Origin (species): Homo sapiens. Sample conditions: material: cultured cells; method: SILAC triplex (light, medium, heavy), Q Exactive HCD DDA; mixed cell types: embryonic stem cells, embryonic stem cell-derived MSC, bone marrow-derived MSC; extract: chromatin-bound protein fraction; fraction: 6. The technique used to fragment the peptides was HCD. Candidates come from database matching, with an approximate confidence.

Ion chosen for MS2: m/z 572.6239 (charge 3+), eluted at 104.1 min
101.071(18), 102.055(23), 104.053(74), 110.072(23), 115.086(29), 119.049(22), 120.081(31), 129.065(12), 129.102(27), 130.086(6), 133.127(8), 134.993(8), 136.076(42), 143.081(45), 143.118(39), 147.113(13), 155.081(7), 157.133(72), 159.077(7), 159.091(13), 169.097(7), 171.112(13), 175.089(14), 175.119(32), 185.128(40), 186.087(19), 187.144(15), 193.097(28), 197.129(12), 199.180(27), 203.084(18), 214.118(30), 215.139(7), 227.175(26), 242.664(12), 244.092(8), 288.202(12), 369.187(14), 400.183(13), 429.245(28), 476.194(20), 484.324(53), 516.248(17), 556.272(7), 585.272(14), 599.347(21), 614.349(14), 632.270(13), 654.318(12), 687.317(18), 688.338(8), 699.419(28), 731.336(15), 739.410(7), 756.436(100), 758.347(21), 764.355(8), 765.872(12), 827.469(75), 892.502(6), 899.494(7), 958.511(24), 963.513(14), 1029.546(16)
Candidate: AAAVDAGMAMAGQSPVLR
Confidence: firm
Also possible: n/a
Elemental formula: C71H122N22O23S2
Monoisotopic mass: 1714.8495 Da
Error: +0.2 ppm
Explained intensity: 52%
Cleavages seen: 11 of 17
Source protein: Polypyrimidine tract-binding protein 1 (PTBP1, P26599)
Organism: Homo sapiens
Stretches of unproven order: V4-G7, Q13-S14, P15-V16
Ion assignments:
101.07  imm. Q
104.05  imm. M
115.09  a2
129.07  AG internal
143.08  b2
143.12  AV-CO internal
171.11  AV internal
175.09  MA-CO internal
175.12  y1
186.09  GQ internal
197.13  PV internal
203.08  MA internal
214.12  b3
242.66  y4++
244.09  DAG internal
288.20  y2
484.32  y4
556.27  b7
687.32  b8
699.42  y6
739.41  y7-NH3
756.44  y7
758.35  b9
827.47  y8
958.51  y9
1029.55  y10